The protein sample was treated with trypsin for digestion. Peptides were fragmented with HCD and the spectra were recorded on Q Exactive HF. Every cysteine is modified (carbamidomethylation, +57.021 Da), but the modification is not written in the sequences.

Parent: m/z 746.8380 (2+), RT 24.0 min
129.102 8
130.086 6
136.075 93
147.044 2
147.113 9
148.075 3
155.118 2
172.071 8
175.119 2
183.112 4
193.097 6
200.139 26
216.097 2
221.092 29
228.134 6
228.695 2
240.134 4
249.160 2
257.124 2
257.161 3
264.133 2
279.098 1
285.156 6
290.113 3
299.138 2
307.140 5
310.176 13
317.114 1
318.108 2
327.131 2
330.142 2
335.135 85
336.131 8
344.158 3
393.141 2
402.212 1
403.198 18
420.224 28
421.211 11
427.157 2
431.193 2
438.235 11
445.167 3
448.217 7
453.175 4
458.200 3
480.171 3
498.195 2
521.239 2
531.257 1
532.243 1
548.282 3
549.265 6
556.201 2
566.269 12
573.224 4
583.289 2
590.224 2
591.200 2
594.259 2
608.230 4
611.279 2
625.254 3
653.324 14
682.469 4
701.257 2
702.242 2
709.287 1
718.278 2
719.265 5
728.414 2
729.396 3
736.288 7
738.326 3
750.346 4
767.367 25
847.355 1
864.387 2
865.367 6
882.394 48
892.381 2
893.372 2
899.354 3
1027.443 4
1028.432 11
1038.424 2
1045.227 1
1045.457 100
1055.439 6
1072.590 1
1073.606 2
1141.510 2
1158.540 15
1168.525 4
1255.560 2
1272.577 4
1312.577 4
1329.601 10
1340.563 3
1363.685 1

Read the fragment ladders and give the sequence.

The precursor at m/z 746.8380, charge 2+, has a neutral mass of 1491.661 Da.

y ladder from the C-terminus, baseline water + proton = 19.018:
y1 147.113: +128.095 = K
y2 310.176: +163.063 = Y
y3 438.235: +128.059 = Q
y5 653.324: +215.089 = a gap that could be N + T, or Q + S
y6 767.367: +114.043 = N
y7 882.394: +115.027 = D
y8 1045.457: +163.063 = Y
y9 1158.540: +113.083 = L/I
y10 1272.577: +114.037 = N
y11 1329.601: +57.024 = G
Going from the last y ion to the whole peptide (MH+): 163.07 = Y

b series, N-terminal residue first, counted from a proton (1.007):
b2 221.092: +220.085 = a gap that could be G + Y
b3 335.135: +114.043 = N
b4 448.217: +113.082 = L/I
b5 611.279: +163.062 = Y
b 1055.439: +444.160 = an unread stretch
From the final b ion to the whole peptide (MH+ minus water): 419.22 = an unread stretch

Result: YGNLYDN<gap 215.089>QYK, incomplete where a mass is shown. Any L could be I.

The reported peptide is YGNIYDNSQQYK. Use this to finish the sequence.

SQ accounts for the 215.089 gap (calc. 215.091).
The peptide's calculated mass is 1491.663 Da.

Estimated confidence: very high
Peak labels: 129.102 is y1-H2O+; 130.086 is y1-NH3+; 136.075 is imm. Y; 147.113 is y1+; 172.071 is int(GN); 193.097 is a2+; 200.139 is int(NI-CO); 216.097 is int(SQ); 221.092 is b2+; 228.134 is int(NI); 257.124 is int(QQ); 279.098 is int(YD); 285.156 is int(GNI); 307.140 is a3+; 310.176 is y2+; 318.108 is b3-NH3+; 330.142 is int(NSQ); 335.135 is b3+; 344.158 is int(SQQ); 393.141 is int(YDN); 420.224 is y3-H2O+; 421.211 is y3-NH3+; 431.193 is b4-NH3+; 438.235 is y3+; 445.167 is int(DNSQ); 448.217 is b4+; 458.200 is int(NSQQ); 480.171 is int(YDNS); 548.282 is y4-H2O+; 549.265 is y4-NH3+; 583.289 is a5+; 594.259 is b5-NH3+; 611.279 is b5+; 653.324 is y5+; 709.287 is b6-NH3+; 738.326 is p-NH3++; 750.346 is y6-NH3+; 767.367 is y6+; 864.387 is y7-H2O+; 865.367 is y7-NH3+; 882.394 is y7+; 1027.443 is y8-H2O+; 1028.432 is y8-NH3+; 1038.424 is b9-NH3+; 1045.457 is y8+; 1055.439 is b9+; 1141.510 is y9-NH3+; 1158.540 is y9+; 1255.560 is y10-NH3+; 1272.577 is y10+; 1312.577 is y11-NH3+; 1329.601 is y11+